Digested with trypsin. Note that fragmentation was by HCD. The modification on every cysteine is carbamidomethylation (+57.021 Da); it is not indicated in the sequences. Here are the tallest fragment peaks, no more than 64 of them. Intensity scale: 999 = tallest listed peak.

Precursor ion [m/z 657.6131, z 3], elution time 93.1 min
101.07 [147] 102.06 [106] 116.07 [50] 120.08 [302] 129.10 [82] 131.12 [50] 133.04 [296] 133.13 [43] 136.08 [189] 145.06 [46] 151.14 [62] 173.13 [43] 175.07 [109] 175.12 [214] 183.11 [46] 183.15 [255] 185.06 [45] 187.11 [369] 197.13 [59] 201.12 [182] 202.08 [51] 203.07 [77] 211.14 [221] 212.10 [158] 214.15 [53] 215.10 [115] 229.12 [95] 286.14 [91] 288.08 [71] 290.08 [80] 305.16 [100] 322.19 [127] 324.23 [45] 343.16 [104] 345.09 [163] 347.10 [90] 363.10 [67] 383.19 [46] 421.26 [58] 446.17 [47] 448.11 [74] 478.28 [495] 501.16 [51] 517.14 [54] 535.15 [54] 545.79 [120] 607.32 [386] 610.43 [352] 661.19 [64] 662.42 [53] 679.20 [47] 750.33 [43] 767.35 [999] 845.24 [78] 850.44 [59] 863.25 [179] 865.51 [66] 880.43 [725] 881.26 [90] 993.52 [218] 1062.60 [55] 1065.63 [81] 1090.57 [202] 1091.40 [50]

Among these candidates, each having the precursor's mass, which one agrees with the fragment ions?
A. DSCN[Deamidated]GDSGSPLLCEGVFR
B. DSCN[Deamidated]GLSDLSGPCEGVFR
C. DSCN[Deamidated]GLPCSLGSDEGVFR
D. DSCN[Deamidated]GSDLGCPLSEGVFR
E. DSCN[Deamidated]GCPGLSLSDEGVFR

Candidate A: DSCN[Deamidated]GDSGSPLLCEGVFR. Matched b and y ion counts: 15 for A, 9 for B, 8 for C, 8 for D and 8 for E.

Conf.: very high
Peak assignments:
| m/z | ion |
|---|---|
| 102.06 | immonium E |
| 120.08 | immonium F |
| 133.04 | immonium C(cam) |
| 145.06 | int. SG |
| 175.07 | a2 |
| 175.12 | y1 |
| 183.15 | int. PL-CO |
| 185.06 | b2-H2O |
| 203.07 | b2 |
| 211.14 | int. PL |
| 286.14 | int. EGV |
| 288.08 | int. N[Deamidated]GD |
| 290.08 | int. CE |
| 305.16 | y2-NH3 |
| 322.19 | y2 |
| 324.23 | int. PLL |
| 345.09 | b3-H2O |
| 347.10 | int. CEG |
| 363.10 | b3 |
| 421.26 | y3 |
| 446.17 | int. CEGV |
| 448.11 | int. CN[Deamidated]GD |
| 478.28 | y4 |
| 517.14 | b5-H2O |
| 535.15 | b5 |
| 545.79 | y9++ |
| 607.32 | y5 |
| 750.33 | y6-NH3 |
| 767.35 | y6 |
| 863.25 | b9-H2O |
| 880.43 | y7 |
| 881.26 | b9 |
| 993.52 | y8 |
| 1090.57 | y9 |
| 1091.40 | b11 |